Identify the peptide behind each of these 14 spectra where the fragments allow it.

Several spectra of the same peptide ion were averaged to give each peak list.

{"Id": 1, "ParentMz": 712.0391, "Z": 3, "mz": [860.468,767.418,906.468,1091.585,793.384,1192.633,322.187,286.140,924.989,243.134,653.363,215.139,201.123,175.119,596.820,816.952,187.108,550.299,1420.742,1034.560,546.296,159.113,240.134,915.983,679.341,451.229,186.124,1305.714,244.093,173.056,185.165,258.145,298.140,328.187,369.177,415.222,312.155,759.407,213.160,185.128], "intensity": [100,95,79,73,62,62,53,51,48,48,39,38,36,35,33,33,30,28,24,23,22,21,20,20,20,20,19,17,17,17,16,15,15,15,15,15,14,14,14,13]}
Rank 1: GDLESVLDLTGKLNEVEFR - 99%
Chemical formula: C93H152N24O33 | Bonds covered: 17 of 18 | Protein match: Phenylalanine--tRNA ligase beta subunit (pheT, P07395) | Species: Escherichia coli
Interpreted peaks:
int(SV-CO): 159.113
b2: 173.056
y1: 175.119
int(VL-CO): 185.165
int(GK): 186.124
int(SV): 187.108
int(VL): 213.160
int(LT): 215.139
int(LE): 243.134
int(NE): 244.093
a3: 258.145
b3: 286.140
y2: 322.187
int(VLD): 328.187
int(SVLD): 415.222
y3: 451.229
y9 2+: 546.296
y4: 550.299
y10 2+: 596.820
y11 2+: 653.363
y5: 679.341
y13 2+: 767.418
y6: 793.384
y14 2+: 816.952
y15 2+: 860.468
y7: 906.468
y16-H2O 2+: 915.983
y16 2+: 924.989
y8: 1034.560
y9: 1091.585
y10: 1192.633
y11: 1305.714
y12: 1420.742

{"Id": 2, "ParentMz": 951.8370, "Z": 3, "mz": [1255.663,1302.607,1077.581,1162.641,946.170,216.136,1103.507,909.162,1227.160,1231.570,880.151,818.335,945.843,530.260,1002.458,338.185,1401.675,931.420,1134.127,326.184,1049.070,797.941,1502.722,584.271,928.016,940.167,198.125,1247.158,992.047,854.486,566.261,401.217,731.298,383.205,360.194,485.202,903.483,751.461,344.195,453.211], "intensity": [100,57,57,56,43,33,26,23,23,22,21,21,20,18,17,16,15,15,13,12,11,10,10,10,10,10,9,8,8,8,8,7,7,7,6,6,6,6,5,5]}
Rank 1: GASKGEGLGNQFLTNIRETEAIGHVVR - 90%
Chemical formula: C122H201N39O40 | Bonds covered: 13 of 26 | Protein match: Ribosome-binding ATPase YchF (ychF, P0ABU2) | Species: Escherichia coli
Interpreted peaks:
int(SK-H2O): 198.125
int(SK): 216.136
b4-H2O: 326.184
b4: 344.195
b5-H2O: 383.205
b5: 401.217
b6: 530.260
y7: 751.461
y14 2+: 797.941
y15 2+: 854.486
y24 3+: 880.151
y25 3+: 909.162
y16 2+: 928.016
parent-H2O 3+: 945.843
parent-NH3 3+: 946.170
y17 2+: 992.047
y18 2+: 1049.070
y19 2+: 1077.581
y20 2+: 1134.127
y21 2+: 1162.641
y22 2+: 1227.160
y23-NH3 2+: 1247.158
y23 2+: 1255.663

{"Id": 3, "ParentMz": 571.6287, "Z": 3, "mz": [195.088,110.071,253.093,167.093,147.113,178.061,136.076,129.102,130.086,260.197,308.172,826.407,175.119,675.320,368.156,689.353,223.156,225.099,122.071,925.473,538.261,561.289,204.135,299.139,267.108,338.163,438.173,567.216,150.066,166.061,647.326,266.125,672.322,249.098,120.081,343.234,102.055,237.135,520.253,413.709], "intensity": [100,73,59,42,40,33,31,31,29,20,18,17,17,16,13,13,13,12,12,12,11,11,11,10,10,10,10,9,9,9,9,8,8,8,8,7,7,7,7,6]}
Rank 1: GHLTEHIVHQGDELK - 99%
Chemical formula: C74H117N23O24 | Bonds covered: 10 of 14 | Protein match: Transcriptional repressor RcnR (rcnR, P64530) | Species: Escherichia coli
Interpreted peaks:
immonium E: 102.055
immonium H: 110.071
y1-H2O: 129.102
y1-NH3: 130.086
y1: 147.113
a2: 167.093
b2: 195.088
int(VH): 237.135
int(EH-H2O): 249.098
y2: 260.197
int(HQ): 266.125
int(EH): 267.108
b3: 308.172
b6 2+: 338.163
int(TEH): 368.156
y7 2+: 413.709
int(HQGD): 438.173
b5-H2O: 520.253
b5: 538.261
y5: 561.289
a6: 647.326
y6-NH3: 672.322
b6: 675.320
y6: 689.353
y7: 826.407
y8: 925.473

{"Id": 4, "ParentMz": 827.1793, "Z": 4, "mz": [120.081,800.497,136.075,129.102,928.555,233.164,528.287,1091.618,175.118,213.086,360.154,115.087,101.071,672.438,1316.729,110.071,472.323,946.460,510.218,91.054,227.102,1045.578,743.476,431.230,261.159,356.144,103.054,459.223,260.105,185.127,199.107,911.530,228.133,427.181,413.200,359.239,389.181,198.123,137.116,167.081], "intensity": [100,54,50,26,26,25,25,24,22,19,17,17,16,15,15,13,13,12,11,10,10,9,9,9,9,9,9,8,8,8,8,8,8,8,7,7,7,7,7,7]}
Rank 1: FLDEKGQQPNPDFVLNFPQYQGASILLAR - 90%
Chemical formula: C152H229N39O44 | Bonds covered: 11 of 28 | Protein match: 3-isopropylmalate dehydratase small subunit (leuD, P30126) | Species: Escherichia coli
Interpreted peaks:
immonium Q: 101.071
immonium F: 120.081
immonium Y: 136.075
y1: 175.118
int(LA): 185.127
int(PD): 213.086
int(LN): 228.133
a2: 233.164
b2: 261.159
y3: 359.239
int(PDF): 360.154
int(PQY): 389.181
int(PDFV): 459.223
y4: 472.323
y6: 672.438
y7: 743.476
y8: 800.497
y9-NH3: 911.530
y9: 928.555
b8: 946.460
y10: 1091.618
y12: 1316.729

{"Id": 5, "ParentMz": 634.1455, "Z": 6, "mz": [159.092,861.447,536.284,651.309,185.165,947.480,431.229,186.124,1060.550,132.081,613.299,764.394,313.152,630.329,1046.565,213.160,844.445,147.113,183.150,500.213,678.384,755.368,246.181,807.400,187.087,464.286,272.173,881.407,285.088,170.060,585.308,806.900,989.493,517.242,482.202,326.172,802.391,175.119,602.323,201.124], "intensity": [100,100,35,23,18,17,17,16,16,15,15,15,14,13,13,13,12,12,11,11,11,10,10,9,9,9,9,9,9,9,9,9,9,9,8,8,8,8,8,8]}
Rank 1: FGPTN[+0.9840]IWDTAAGHAVAAAAGAHVHDWQGKPLDYTPR - 50%; FGPTNIWDTAAGHAVAAAAGAHVHDWQ[+0.9840]GKPLDYTPR - 10%; anything else - 40%
The fragments leave the site open.
Interpreted peaks for the first candidate:
immonium W: 159.092
y1: 175.119
int(GK): 186.124
b2-H2O: 187.087
y2: 272.173
int(PLD): 326.172
y7 2+: 431.229
b5-H2O: 500.213
y4: 536.284
b6-H2O: 613.299
y5: 651.309
y6: 764.394
y13 2+: 806.900
y13 2+ 13C: 807.400
y7: 861.447
y9: 1046.565

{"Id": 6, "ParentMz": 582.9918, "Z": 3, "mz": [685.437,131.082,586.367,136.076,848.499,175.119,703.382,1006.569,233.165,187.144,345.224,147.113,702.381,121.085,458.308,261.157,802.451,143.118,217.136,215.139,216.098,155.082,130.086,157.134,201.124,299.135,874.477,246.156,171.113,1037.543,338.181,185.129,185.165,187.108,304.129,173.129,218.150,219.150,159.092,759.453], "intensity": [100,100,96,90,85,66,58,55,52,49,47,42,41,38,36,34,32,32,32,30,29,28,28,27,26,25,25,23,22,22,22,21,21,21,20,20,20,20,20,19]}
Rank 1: GGQLARSAGTYVQIVAR - 99%
Chemical formula: C75H127N25O23 | Bonds covered: 8 of 16 | Protein match: Large ribosomal subunit protein uL2 (rplB, P60422) | Species: Escherichia coli
Interpreted peaks:
immonium Y: 136.076
y1: 175.119
int(SAG): 216.098
y2: 246.156
b4-H2O: 338.181
y3: 345.224
y4: 458.308
y5: 586.367
y6: 685.437
y7: 848.499
y9: 1006.569

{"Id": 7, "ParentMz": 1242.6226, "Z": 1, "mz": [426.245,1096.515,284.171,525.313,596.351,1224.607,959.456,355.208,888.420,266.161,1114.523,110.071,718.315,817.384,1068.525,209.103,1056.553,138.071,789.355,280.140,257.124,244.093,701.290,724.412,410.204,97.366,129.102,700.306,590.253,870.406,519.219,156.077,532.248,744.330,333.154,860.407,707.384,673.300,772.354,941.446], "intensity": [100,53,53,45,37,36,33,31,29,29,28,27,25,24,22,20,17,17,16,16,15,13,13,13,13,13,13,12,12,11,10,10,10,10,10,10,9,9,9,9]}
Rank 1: GEGFQQAVAAHK - 99%
Chemical formula: C54H83N17O17 | Bonds covered: 9 of 11 | Protein match: Ribose import binding protein RbsB (rbsB, P02925) | Species: Escherichia coli
Interpreted peaks:
immonium H: 110.071
y1-H2O: 129.102
int(AH): 209.103
b3: 244.093
int(QQ): 257.124
y2-H2O: 266.161
int(AAH): 280.140
y2: 284.171
int(GFQ): 333.154
y3: 355.208
y4: 426.245
b5: 519.219
y5: 525.313
y6: 596.351
b7-H2O: 700.306
b7-NH3: 701.290
y7-NH3: 707.384
b7: 718.315
y7: 724.412
b8: 817.384
b9-H2O: 870.406
b9: 888.420
b10-H2O: 941.446
b10: 959.456
y10: 1056.553
a11: 1068.525
b11: 1096.515
parent-H2O: 1224.607

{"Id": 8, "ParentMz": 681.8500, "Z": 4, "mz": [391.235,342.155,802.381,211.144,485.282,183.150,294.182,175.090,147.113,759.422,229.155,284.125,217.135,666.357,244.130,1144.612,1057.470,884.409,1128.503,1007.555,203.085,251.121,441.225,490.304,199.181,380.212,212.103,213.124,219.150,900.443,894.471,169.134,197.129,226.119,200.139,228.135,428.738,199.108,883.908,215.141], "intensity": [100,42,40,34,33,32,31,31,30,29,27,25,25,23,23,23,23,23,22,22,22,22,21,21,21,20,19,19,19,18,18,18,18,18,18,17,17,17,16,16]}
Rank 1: FGHVTFEGSQIRDEYLQNLVPFK - 90%
Chemical formula: C126H186N32O36 | Bonds covered: 8 of 22 | Protein match: Translocation and assembly module subunit TamA (tamA, P0ADE4) | Species: Escherichia coli
Interpreted peaks:
y1: 147.113
y2: 294.182
b3: 342.155
y3: 391.235
b4: 441.225
int(SQIR): 485.282
y4: 490.304
b14 2+: 802.381
b15 2+: 883.908
b15 2+ 13C: 884.409

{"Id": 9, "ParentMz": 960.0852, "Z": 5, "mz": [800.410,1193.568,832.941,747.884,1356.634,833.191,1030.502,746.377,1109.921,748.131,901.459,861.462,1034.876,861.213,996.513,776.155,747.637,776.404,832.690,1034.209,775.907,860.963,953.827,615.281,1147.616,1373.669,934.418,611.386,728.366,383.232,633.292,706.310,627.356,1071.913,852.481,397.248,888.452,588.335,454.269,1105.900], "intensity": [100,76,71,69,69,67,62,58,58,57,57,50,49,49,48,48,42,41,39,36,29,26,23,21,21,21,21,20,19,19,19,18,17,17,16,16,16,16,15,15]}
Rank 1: FIVNHSAVEALRDHLNTLGGEHHDPVQLLNIYYETPDNWLR - 90%
Chemical formula: C216H323N61O64 | Bonds covered: 12 of 40 | Protein match: Inorganic triphosphatase (ygiF, P30871) | Species: Escherichia coli
Interpreted peaks:
y4: 588.335
y6: 800.410
b24 3+: 888.452
y7: 901.459
b26 3+: 953.827
b27 3+: 996.513
y8: 1030.502
b28 3+: 1034.209
b29 3+: 1071.913
b30 3+: 1109.921
b31 3+: 1147.616
y9: 1193.568
y10: 1356.634

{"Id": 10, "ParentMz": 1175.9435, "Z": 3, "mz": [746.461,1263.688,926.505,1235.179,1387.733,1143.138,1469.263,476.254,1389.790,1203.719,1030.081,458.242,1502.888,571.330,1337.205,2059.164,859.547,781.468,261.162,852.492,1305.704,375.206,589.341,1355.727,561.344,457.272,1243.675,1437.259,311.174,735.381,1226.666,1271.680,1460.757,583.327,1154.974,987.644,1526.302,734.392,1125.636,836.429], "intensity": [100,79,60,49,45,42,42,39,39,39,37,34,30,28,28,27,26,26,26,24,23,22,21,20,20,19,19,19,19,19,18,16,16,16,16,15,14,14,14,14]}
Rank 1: FLNTLYTM[+15.9949]GPSPEPNMTILWSEKLPLNFKK - 99%
Chemical formula: C164H253N37O45S2 | Bonds covered: 16 of 29 | Protein match: Formate acetyltransferase 1 (pflB, P09373) | Species: Escherichia coli
Interpreted peaks:
b2: 261.162
b3: 375.206
b4-H2O: 458.242
b4: 476.254
a5: 561.344
b5-H2O: 571.330
b5: 589.341
b6-H2O: 734.392
b6-NH3: 735.381
y6: 746.461
b7-NH3: 836.429
y7: 859.547
y8: 987.644
y17 2+: 1030.081
y19 2+: 1143.138
y10: 1203.719
y21-NH3 2+: 1226.666
y21 2+: 1235.179
y22 2+: 1263.688
y23 2+: 1337.205
y24-CH4SO 2+: 1355.727
y24 2+: 1387.733
y11: 1389.790
y25-CH4SO 2+: 1437.259
y25-NH3 2+: 1460.757
y25 2+: 1469.263
y12: 1502.888
y17: 2059.164

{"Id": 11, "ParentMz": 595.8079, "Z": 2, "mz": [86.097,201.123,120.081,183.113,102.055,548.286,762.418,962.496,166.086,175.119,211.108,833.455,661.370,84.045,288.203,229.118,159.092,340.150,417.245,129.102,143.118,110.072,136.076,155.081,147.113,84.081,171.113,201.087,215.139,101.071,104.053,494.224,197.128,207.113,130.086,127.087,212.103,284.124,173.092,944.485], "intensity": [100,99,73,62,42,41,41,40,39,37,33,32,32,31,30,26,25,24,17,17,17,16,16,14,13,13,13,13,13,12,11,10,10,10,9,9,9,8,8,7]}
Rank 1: EVEATLMELR - 99%
Chemical formula: C50H87N13O18S | Bonds covered: 8 of 9 | Protein match: Macrolide export protein MacA (macA, P75830) | Species: Escherichia coli
Interpreted peaks:
immonium E-H2O: 84.045
immonium L/I: 86.097
a1: 102.055
immonium M: 104.053
int(AT-H2O): 155.081
int(AT): 173.092
y1: 175.119
int(TL-H2O): 197.128
int(EA): 201.087
a2: 201.123
b2-H2O: 211.108
int(TL): 215.139
b2: 229.118
y2: 288.203
b3-H2O: 340.150
y3: 417.245
y4: 548.286
y5: 661.370
y6: 762.418
y7: 833.455
y8-H2O: 944.485
y8: 962.496

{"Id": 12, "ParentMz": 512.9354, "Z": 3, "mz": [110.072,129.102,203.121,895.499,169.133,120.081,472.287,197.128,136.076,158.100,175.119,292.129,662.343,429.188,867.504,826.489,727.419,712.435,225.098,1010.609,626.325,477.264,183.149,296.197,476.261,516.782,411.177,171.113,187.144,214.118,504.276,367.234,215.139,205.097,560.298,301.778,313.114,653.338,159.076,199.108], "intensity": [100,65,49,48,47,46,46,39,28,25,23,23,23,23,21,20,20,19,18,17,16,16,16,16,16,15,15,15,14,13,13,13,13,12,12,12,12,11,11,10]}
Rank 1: GGVSLRPGDGVIHSW - 90%
Chemical formula: C68H105N21O20 | Bonds covered: 4 of 14 | Protein match: Aconitate hydratase B (acnB, P36683) | Species: Escherichia coli
Interpreted peaks:
immonium H: 110.072
y1: 205.097
b3: 214.118
y2: 292.129
y3-H2O: 411.177
y3: 429.188
y12-H2O 2+: 653.338
y12 2+: 662.343

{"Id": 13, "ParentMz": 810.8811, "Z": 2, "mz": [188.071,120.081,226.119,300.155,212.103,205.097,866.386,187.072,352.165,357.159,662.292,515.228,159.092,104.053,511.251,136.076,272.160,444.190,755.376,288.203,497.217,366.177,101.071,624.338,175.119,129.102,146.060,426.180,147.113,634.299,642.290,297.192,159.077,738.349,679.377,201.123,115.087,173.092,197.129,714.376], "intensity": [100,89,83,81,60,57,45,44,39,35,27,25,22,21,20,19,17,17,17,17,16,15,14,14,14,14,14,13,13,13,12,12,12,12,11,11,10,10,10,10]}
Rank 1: GEIMPNIPQMSAFW - 90%
Chemical formula: C74H109N17O20S2 | Bonds covered: 6 of 13 | Protein match: Maltose/maltodextrin-binding periplasmic protein (malE, P0AEX9) | Species: Escherichia coli
Interpreted peaks:
immonium Q: 101.071
immonium M: 104.053
immonium F: 120.081
a2: 159.077
immonium W: 159.092
b2: 187.072
y1: 205.097
int(PN): 212.103
int(PQ): 226.119
a3: 272.160
b3: 300.155
y2: 352.165
int(PQM): 357.159
int(PQMS): 444.190
int(PQMSA): 515.228
b6: 642.290
int(PQMSAF): 662.292
b7-NH3: 738.349
b7: 755.376
y7: 866.386

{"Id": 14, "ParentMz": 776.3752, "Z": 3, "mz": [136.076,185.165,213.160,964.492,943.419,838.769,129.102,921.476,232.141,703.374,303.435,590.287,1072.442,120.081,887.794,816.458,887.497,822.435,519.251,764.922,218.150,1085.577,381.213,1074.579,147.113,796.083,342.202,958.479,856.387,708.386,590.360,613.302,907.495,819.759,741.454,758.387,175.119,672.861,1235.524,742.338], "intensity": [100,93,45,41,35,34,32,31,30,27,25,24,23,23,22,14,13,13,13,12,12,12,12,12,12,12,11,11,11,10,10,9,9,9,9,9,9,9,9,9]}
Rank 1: ETGIKVIYSTYESNETMYAK - 99%
Chemical formula: C103H159N23O36S | Bonds covered: 9 of 19 | Protein match: Spermidine/putrescine-binding periplasmic protein (potD, P0AFK9) | Species: Escherichia coli
Interpreted peaks:
y1-H2O: 129.102
immonium Y: 136.076
y1: 147.113
y2: 218.150
y3: 381.213
y5: 613.302
b7: 741.454
y6: 742.338
y7: 856.387
y8: 943.419
b10-H2O: 1074.579
y10: 1235.524

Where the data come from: The sample is from Escherichia coli. The technique used to fragment the peptides was HCD.